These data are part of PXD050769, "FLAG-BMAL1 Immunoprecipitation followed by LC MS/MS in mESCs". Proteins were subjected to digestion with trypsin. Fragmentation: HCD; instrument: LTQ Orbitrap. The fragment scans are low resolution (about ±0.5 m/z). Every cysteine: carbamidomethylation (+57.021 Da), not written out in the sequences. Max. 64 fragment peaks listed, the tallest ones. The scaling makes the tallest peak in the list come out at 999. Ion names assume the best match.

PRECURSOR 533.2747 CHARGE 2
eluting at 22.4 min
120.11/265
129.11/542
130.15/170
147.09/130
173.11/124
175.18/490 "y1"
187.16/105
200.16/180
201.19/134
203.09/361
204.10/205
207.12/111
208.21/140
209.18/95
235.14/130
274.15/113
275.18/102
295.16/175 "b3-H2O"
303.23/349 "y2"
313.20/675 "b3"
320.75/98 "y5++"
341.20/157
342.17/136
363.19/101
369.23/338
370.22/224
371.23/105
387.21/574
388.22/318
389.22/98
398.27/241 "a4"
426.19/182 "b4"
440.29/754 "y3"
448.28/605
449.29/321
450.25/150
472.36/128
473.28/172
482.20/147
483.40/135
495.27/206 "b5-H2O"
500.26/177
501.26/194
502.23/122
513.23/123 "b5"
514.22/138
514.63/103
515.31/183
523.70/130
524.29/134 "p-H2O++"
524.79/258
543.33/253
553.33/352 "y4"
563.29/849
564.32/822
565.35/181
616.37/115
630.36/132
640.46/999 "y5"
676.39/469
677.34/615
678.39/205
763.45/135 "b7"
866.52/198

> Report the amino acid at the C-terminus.
The residue is arginine (R).

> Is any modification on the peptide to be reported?
Yes, the peptide has cyclisation to pyroglutamate on the N-terminus.

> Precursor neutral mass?
By the relation M = (m/z − 1.00728) × 2, M is 1064.535 Da.

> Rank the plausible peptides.
(pyro)-QSNLSIHQR [high]

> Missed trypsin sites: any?
No.

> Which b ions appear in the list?
b3, b4, b5 and b7.

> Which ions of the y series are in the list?
y1, y2, y3, y4 and y5.

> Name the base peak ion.
The signal at m/z 640.46 corresponds to y5, namely the last 5 residues (SIHQR), charge 1+.